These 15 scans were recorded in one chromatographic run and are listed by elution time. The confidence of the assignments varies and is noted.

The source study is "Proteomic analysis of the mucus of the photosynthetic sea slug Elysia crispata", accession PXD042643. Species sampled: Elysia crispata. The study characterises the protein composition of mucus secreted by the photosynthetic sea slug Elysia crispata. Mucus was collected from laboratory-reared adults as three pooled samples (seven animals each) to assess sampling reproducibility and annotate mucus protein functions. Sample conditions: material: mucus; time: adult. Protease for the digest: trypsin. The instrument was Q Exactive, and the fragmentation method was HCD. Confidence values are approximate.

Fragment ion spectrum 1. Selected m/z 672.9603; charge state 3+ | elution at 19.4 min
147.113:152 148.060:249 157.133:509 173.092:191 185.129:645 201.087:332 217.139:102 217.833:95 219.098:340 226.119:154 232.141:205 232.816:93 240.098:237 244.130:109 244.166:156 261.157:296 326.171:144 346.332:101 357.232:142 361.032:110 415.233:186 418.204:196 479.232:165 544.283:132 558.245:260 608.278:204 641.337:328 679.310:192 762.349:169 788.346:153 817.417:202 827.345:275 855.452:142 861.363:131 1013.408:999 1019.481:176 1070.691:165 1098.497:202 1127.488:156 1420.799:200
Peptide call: LAEQAERYDDM(ox)AEAM(ox)NK
Chance of being right: 0.90
Elemental formula: C81H129N23O33S2
Backbone bonds with an ion: 6 of 16
Observed mass: 2015.859 Da
Peak assignments:
| m/z | ion |
|---|---|
| 185.129 | b2+ |
| 157.133 | a2+ |
| 261.157 | y2+ |
| 608.278 | y5+ |
| 679.310 | y6+ |
| 415.233 | y4-CH4SO+ |
| 762.349 | y7-CH4SO+ |
| 479.232 | y4+ |
| 147.113 | y1+ |
| 244.130 | y2-NH3+ |

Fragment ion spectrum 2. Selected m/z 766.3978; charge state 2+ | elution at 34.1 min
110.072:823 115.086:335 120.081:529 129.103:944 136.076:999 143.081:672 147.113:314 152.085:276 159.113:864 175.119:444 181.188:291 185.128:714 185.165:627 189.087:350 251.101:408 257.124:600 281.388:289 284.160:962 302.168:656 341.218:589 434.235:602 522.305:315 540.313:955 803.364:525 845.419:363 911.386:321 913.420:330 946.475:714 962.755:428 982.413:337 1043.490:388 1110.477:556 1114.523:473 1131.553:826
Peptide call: TSLVANTSNMPVAAR
Chance of being right: 0.90
Elemental formula: C63H110N20O22S
Backbone bonds with an ion: 6 of 14
Observed mass: 1530.781 Da
Peak assignments:
| m/z | ion |
|---|---|
| 284.160 | b3-H2O+ |
| 1131.553 | y11+ |
| 946.475 | y9+ |
| 302.168 | b3+ |
| 1114.523 | y11-NH3+ |
| 175.119 | y1+ |
| 1043.490 | y10-NH3+ |
| 845.419 | y8+ |
| 189.087 | b2+ |

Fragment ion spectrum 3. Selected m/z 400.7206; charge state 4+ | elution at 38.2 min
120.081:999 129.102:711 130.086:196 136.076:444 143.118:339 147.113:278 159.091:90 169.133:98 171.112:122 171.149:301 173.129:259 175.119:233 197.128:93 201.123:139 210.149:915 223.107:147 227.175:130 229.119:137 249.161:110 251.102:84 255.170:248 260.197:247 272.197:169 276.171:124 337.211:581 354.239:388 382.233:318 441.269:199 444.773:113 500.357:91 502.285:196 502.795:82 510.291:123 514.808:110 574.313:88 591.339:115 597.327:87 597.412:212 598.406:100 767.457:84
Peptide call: FKEIEKEVSSYIK
Chance of being right: 0.90
Elemental formula: C74H118N16O23
Backbone bonds with an ion: 5 of 12
Observed mass: 1598.853 Da
Peak assignments:
| m/z | ion |
|---|---|
| 120.081 | Imm-F |
| 129.102 | y1-H2O+ |
| 136.076 | Imm-Y |
| 147.113 | y1+ |
| 260.197 | y2+ |
| 130.086 | y1-NH3+ |
| 276.171 | b2+ |
| 510.291 | y4+ |
| 597.327 | y5+ |

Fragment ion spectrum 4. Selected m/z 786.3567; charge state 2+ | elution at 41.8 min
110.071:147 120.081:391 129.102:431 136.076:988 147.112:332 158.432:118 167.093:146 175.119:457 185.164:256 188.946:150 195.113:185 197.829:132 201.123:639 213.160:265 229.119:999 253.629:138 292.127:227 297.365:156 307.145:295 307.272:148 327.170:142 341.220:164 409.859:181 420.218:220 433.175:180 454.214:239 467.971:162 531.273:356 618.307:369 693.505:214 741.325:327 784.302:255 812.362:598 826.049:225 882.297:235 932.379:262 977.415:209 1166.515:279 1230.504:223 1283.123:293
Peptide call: VEIGM(ox)DVAASEFC(cam)K
Chance of being right: 0.99
Elemental formula: C66H106N16O24S2
Backbone bonds with an ion: 7 of 13
Observed mass: 1570.699 Da
Peak assignments:
| m/z | ion |
|---|---|
| 229.119 | b2+ |
| 201.123 | a2+ |
| 812.362 | y7+ |
| 129.102 | y1-H2O+ |
| 120.081 | Imm-F |
| 147.112 | y1+ |
| 741.325 | y6+ |
| 307.145 | y2+ |
| 1166.515 | y11-CH4SO+ |
| 454.214 | y3+ |
| 1230.504 | y11+ |
| 433.175 | internal IGM(ox)D |

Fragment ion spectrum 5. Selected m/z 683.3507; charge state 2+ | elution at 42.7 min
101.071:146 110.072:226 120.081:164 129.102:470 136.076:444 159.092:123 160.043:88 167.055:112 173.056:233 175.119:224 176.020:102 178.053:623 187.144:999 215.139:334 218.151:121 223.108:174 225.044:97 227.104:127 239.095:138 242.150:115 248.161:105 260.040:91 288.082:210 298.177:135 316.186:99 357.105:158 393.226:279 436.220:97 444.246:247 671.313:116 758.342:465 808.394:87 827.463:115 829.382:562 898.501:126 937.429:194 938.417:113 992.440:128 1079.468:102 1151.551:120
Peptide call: TLTIEDSGIGMTK
Chance of being right: 0.99
Elemental formula: C57H100N14O22S
Backbone bonds with an ion: 6 of 12
Observed mass: 1364.687 Da
Peak assignments:
| m/z | ion |
|---|---|
| 187.144 | a2+ |
| 129.102 | y1-H2O+ |
| 215.139 | b2+ |
| 937.429 | y9+ |
| 298.177 | b3-H2O+ |
| 1151.551 | y11+ |
| 248.161 | y2+ |
| 316.186 | b3+ |
| 436.220 | y4+ |
| 808.394 | y8+ |

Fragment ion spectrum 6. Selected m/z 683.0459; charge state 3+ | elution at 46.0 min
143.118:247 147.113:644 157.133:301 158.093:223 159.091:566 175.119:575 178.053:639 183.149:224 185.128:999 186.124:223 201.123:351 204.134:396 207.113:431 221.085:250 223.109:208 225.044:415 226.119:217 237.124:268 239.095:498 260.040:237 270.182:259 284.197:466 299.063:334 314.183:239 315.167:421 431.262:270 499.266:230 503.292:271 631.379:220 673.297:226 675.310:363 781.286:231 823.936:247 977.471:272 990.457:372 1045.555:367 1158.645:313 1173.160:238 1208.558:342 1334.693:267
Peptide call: IAVVANPSHLEAVDTVVQGK
Chance of being right: 0.90
Elemental formula: C90H151N25O29
Backbone bonds with an ion: 8 of 19
Observed mass: 2046.116 Da
Peak assignments:
| m/z | ion |
|---|---|
| 185.128 | b2+ |
| 147.113 | y1+ |
| 284.197 | b3+ |
| 315.167 | y3-NH3+ |
| 204.134 | y2+ |
| 1045.555 | y10+ |
| 1158.645 | y11+ |
| 157.133 | a2+ |
| 431.262 | y4+ |
| 270.182 | internal AVV |
| 823.936 | y16-H2O++ |
| 314.183 | y3-H2O+ |
| 186.124 | y2-H2O+ |
| 631.379 | y6+ |

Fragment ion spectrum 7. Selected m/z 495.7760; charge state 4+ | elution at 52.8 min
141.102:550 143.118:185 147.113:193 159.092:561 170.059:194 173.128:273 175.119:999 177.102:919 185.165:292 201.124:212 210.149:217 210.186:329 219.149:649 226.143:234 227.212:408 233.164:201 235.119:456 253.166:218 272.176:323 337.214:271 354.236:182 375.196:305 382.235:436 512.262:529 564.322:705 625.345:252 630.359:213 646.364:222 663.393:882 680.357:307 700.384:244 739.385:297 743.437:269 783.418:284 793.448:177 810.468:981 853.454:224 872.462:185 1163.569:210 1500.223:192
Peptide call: GFLRPETAQGIFVNFKR
Chance of being right: 0.90
Elemental formula: C92H142N26O23
Backbone bonds with an ion: 6 of 16
Observed mass: 1979.075 Da
Peak assignments:
| m/z | ion |
|---|---|
| 175.119 | y1+ |
| 810.468 | y6+ |
| 177.102 | a2+ |
| 663.393 | y5+ |
| 564.322 | y4+ |
| 783.418 | b7-H2O+ |
| 700.384 | b6+ |
| 646.364 | y5-NH3+ |
| 872.462 | b8+ |
| 793.448 | y6-NH3+ |

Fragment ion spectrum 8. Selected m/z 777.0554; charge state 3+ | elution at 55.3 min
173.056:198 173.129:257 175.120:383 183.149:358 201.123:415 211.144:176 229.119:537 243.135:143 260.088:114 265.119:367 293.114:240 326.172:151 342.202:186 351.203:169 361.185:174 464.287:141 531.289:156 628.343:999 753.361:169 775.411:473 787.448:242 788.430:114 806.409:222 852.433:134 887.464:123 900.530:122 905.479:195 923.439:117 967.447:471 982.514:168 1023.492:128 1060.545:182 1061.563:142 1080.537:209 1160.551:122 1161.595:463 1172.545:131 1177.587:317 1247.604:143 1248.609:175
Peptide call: KDLYANTVLSGGSTM(ox)FPGIADR
Chance of being right: 0.90
Elemental formula: C101H161N27O34S
Backbone bonds with an ion: 8 of 21
Observed mass: 2328.144 Da
Peak assignments:
| m/z | ion |
|---|---|
| 628.343 | y6+ |
| 775.411 | y7+ |
| 175.120 | y1+ |
| 806.409 | b7+ |
| 905.479 | b8+ |
| 1248.609 | y13-CH4SO+ isotope |
| 361.185 | y3+ |
| 531.289 | y5+ |
| 1247.604 | y13-CH4SO+ |
| 1023.492 | y9+ |
| 887.464 | b8-H2O+ |
Probably co-isolated: GDSDPIDVC(cam)EIGFK (2+, m/z 776.35): b2+ 173.056, b3+ 260.088, y3+ 351.203, y4+ 464.287, y6+ 753.361, y7+ 852.433, y9+ 1080.537

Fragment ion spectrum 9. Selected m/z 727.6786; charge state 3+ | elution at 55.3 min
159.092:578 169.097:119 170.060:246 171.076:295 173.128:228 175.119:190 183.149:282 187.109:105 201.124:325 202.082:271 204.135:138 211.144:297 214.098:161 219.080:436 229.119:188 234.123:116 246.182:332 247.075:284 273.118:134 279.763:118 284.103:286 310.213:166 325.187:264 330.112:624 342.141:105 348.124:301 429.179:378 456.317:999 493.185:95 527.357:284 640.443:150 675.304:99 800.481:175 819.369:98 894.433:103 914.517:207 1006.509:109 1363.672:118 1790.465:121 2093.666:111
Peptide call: DMTVVSNASC(cam)TTNC(cam)LAPIVK
Chance of being right: 0.90
Elemental formula: C89H153N25O32S3
Backbone bonds with an ion: 9 of 19
Observed mass: 2180.014 Da
Peak assignments:
| m/z | ion |
|---|---|
| 456.317 | y4+ |
| 330.112 | b3-H2O+ |
| 219.080 | a2+ |
| 429.179 | b4-H2O+ |
| 246.182 | y2+ |
| 201.124 | internal TV |
| 348.124 | b3+ |
| 211.144 | internal PI |
| 527.357 | y5+ |
| 247.075 | b2+ |
| 183.149 | internal PI-CO |
| 202.082 | internal SN |
| 173.128 | internal TV-CO |
| 914.517 | y8+ |
| 800.481 | y7+ |
| 310.213 | internal PIV |
| 640.443 | y6+ |
| 273.118 | internal SNA |
| 169.097 | internal AP |
| 1363.672 | y12+ |
| 187.109 | internal VS |

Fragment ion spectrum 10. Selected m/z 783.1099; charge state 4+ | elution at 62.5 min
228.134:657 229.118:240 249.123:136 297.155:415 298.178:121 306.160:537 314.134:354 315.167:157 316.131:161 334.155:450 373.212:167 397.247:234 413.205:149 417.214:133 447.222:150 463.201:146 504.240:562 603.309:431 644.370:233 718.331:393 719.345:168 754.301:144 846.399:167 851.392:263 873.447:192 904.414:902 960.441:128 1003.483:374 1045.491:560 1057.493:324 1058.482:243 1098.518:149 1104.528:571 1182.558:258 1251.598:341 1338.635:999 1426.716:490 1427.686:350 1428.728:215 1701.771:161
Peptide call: FWEVISDEHGIDPTGTYHGDNDLQLDR
Chance of being right: 0.90
Elemental formula: C137H197N37O48
Backbone bonds with an ion: 7 of 26
Observed mass: 3128.410 Da
Peak assignments:
| m/z | ion |
|---|---|
| 1045.491 | y9+ |
| 306.160 | a2+ |
| 334.155 | b2+ |
| 314.134 | internal DPT |
| 851.392 | y15++ |
| 1182.558 | y10+ |
| 644.370 | y5+ |
| 873.447 | y7+ |
| 1701.771 | y15+ |
| 463.201 | b3+ |

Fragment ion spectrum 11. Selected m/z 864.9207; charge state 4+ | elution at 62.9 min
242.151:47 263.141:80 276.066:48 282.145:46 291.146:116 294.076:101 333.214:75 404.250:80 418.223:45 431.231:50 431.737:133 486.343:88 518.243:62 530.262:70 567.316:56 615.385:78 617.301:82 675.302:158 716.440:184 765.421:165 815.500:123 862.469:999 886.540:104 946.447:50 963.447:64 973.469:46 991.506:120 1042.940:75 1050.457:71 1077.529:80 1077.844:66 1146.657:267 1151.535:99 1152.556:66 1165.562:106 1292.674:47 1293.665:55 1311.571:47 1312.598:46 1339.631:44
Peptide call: QVAEEGFGYLEDRRPSSNC(cam)DPYAVTEVLVR
Chance of being right: 0.60
Observed mass: 3455.654 Da
Peak assignments:
| m/z | ion |
|---|---|
| 1146.657 | y10+ |
| 716.440 | y6+ |
| 815.500 | y7+ |
| 886.540 | y8+ |
| 486.343 | y4+ |
| 615.385 | y5+ |
| 431.231 | internal PYAV |
| 282.145 | b3-NH3+ |

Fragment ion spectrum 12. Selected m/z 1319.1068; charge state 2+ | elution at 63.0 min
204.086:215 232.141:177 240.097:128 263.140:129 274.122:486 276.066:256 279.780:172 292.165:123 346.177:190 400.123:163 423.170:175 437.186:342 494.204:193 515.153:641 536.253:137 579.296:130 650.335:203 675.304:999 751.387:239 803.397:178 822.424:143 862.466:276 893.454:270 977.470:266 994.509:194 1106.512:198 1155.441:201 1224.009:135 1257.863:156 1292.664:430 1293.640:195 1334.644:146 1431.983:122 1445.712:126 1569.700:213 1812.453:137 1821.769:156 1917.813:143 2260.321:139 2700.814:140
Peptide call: LC(cam)YVALDFEQEM(ox)QTAATSSSLEK
Chance of being right: 0.90
Elemental formula: C112H177N27O42S2
Backbone bonds with an ion: 9 of 22
Observed mass: 2636.199 Da
Peak assignments:
| m/z | ion |
|---|---|
| 274.122 | b2+ |
| 437.186 | b3+ |
| 893.454 | y9+ |
| 977.470 | y10-NH3+ |
| 751.387 | y7+ |
| 650.335 | y6+ |
| 994.509 | y10+ |
| 494.204 | internal C(cam)YVA |
| 423.170 | internal C(cam)YV |
| 1334.644 | y13-CH4SO+ |
| 822.424 | y8+ |
| 1917.813 | y17+ |
| 536.253 | b4+ |

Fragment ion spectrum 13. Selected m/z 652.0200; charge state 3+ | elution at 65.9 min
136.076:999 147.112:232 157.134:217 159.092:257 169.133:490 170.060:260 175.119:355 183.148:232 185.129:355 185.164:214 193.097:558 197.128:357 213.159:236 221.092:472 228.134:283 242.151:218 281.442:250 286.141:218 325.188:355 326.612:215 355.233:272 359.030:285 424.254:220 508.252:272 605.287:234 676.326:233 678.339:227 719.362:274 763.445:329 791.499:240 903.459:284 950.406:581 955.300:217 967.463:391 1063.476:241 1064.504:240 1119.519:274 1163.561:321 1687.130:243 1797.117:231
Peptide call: IALGLPVGAVINC(cam)ADNTGAK
Chance of being right: 0.90
Elemental formula: C84H144N24O27S
Backbone bonds with an ion: 7 of 19
Observed mass: 1953.038 Da
Peak assignments:
| m/z | ion |
|---|---|
| 950.406 | y9+ |
| 185.129 | b2+ |
| 355.233 | b4+ |
| 1063.476 | y10+ |
| 605.287 | y6+ |
| 676.326 | y7+ |
| 147.112 | y1+ |
| 157.134 | a2+ |

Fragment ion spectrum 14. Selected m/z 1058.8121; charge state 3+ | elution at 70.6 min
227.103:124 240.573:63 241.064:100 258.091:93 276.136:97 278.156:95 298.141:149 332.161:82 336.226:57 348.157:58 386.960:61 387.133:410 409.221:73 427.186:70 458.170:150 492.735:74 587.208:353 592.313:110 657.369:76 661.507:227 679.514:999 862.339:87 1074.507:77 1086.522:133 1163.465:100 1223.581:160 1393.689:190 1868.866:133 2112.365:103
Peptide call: C(cam)PEAEFQPSFLGMESAGIHETTYNSIMK
Chance of being right: 0.90
Elemental formula: C138H208N34O46S3
Backbone bonds with an ion: 11 of 27
Observed mass: 3173.414 Da
Peak assignments:
| m/z | ion |
|---|---|
| 387.133 | b3+ |
| 587.208 | b5+ |
| 1393.689 | y12+ |
| 1223.581 | y10+ |
| 458.170 | b4+ |
| 298.141 | internal PEA |
| 1868.866 | y17+ |
| 1086.522 | y9+ |
| 227.103 | internal PE |
| 592.313 | y5+ |
| 276.136 | internal FQ |
| 278.156 | y2+ |
| 258.091 | b2+ |
| 862.339 | b7+ |
| 332.161 | internal PSF |
| 427.186 | internal PEAE |
| 348.157 | internal AEF |

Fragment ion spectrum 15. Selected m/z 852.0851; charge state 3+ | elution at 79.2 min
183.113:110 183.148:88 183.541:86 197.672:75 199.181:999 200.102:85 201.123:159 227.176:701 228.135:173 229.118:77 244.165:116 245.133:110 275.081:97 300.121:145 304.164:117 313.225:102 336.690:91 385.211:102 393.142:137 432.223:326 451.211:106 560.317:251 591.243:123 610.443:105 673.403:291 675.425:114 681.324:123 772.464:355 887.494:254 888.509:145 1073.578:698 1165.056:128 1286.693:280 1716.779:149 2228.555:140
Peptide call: LLLGGYDDFNC(cam)NVWDVLKQER
Chance of being right: 0.90
Elemental formula: C114H172N30O35S
Backbone bonds with an ion: 9 of 20
Observed mass: 2553.233 Da
Peak assignments:
| m/z | ion |
|---|---|
| 199.181 | a2+ |
| 227.176 | b2+ |
| 1073.578 | y8+ |
| 772.464 | y6+ |
| 432.223 | y3+ |
| 673.403 | y5+ |
| 1286.693 | y10+ |
| 887.494 | y7+ |
| 560.317 | y4+ |
| 228.135 | internal LGG |
| 393.142 | internal GGYD |
| 304.164 | y2+ |
| 275.081 | internal NC(cam) |